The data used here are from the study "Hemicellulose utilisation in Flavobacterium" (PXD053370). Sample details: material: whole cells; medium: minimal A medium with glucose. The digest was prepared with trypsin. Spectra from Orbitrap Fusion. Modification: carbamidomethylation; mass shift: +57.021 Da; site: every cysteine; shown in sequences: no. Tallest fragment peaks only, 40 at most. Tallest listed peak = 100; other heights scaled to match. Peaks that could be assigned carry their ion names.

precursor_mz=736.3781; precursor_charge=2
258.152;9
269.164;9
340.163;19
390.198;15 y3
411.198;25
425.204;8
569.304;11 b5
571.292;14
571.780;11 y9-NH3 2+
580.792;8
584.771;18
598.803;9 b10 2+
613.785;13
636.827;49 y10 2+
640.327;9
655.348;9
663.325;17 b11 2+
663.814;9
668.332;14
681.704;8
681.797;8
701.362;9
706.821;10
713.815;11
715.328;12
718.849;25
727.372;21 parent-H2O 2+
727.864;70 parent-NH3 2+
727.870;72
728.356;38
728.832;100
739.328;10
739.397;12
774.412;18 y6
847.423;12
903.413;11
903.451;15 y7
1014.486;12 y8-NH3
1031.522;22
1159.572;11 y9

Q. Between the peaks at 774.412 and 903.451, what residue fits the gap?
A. The residue matching the gap of 129.039 is glutamate (E), residue mass 129.043.

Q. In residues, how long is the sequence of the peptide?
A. The peptide is 12 residues long.

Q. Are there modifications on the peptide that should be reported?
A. None.

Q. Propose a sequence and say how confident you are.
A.
* AQIQQEIRDNEK | 99%

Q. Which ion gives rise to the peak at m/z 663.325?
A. Ion b11 2+ is the peak at m/z 663.325: the first 11 residues (AQIQQEIRDNE), charge 2+.